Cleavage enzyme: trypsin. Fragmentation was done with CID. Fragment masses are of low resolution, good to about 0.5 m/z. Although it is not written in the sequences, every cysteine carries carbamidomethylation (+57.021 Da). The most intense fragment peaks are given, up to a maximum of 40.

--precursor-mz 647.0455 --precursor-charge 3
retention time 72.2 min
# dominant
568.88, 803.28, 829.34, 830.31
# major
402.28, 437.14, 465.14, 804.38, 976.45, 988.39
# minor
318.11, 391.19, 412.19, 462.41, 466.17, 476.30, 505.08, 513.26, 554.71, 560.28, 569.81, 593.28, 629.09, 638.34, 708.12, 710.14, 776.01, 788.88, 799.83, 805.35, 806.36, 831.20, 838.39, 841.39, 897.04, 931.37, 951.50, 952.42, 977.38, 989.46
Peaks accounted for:
* 391.19 = y3+
* 593.28 = y5+
* 803.28 = y7+
* 402.28 = y7++
* 931.37 = y8+
* 988.39 = y9+
* 708.12 = y15++
* 412.19 = b4+
* 838.39 = b10+
* 951.50 = b11+
* 476.30 = b11++
* 568.88 = b13++
* 897.04 = b19++
* 505.08 = b12++ or y4-NH3+
* 804.38 = y7+ isotope
* 952.42 = b11+ isotope
* 989.46 = y9+ isotope
Best match: KVAILGAAGGIGQPLAMLMK
How sure: 99%
Formula: C87H155N23O22S2; Error: -0.6 ppm; Cleavages seen: 9 of 19; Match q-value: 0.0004